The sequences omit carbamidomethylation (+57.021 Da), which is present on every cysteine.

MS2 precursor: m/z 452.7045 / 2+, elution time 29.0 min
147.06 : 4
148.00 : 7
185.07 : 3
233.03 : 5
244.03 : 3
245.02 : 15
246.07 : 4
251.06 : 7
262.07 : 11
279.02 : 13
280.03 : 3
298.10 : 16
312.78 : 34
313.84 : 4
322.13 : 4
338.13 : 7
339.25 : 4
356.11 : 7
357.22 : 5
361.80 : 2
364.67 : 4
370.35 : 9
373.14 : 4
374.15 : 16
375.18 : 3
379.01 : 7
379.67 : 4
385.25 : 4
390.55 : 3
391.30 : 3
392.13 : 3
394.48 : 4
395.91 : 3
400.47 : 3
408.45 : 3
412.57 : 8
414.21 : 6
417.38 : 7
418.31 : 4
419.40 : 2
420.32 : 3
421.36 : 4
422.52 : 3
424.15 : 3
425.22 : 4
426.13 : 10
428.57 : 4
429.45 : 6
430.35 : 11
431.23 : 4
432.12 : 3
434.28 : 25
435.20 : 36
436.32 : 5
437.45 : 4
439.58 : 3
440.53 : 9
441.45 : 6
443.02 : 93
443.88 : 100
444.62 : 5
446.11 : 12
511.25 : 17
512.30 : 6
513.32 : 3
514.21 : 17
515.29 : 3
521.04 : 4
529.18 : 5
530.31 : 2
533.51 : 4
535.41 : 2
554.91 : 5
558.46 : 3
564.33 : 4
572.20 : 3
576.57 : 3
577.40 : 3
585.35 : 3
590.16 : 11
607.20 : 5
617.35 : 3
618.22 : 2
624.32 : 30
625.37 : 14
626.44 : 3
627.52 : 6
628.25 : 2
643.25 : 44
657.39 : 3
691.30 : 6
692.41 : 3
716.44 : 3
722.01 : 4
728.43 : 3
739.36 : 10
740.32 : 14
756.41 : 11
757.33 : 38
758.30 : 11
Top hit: [Formyl]-LRSEENE
How sure: likely
Measured neutral mass: 903.394 Da
Peak identities: 148.00 (y1), 244.03 (y2-H2O), 245.02 (y2-NH3), 262.07 (y2), 298.10 (b2), 385.25 (b3), 443.88 (precursor-H2O++), 514.21 (b4), 515.29 (b4 iso1), 590.16 (y5-NH3), 607.20 (y5), 643.25 (b5), 739.36 (b6-H2O), 740.32 (b6-NH3), 757.33 (b6), 758.30 (b6 iso1)

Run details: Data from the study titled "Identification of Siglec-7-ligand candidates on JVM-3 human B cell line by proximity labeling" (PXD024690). Species: Homo sapiens. Proximity labeling was used to identify Siglec-7 counterreceptor proteins on the chronic lymphocytic leukemia B cell line JVM-3. Cells were labeled with peroxidase-complexed wild-type Siglec-7-Fc or the binding-deficient Siglec-7(R124A)-Fc control, and biotinylated proteins were captured and identified by LC-MS/MS. Siglec-7-Fc/anti-FLAG-HRP proximity biotin-tyramide labeling of JVM-3 cells; streptavidin pull-down, short SDS-PAGE, in-gel trypsin digestion; LC-MS/MS on Orbitrap Elite. Conditions of this sample: strain: JVM-3; material: cells; treatment: Siglec-7-Fc bait; extract: streptavidin pull-down of proximity-biotinylated proteins. The digestion used trypsin. Setup: LTQ Orbitrap Elite, CID. Fragment m/z values are accurate only to about 0.5.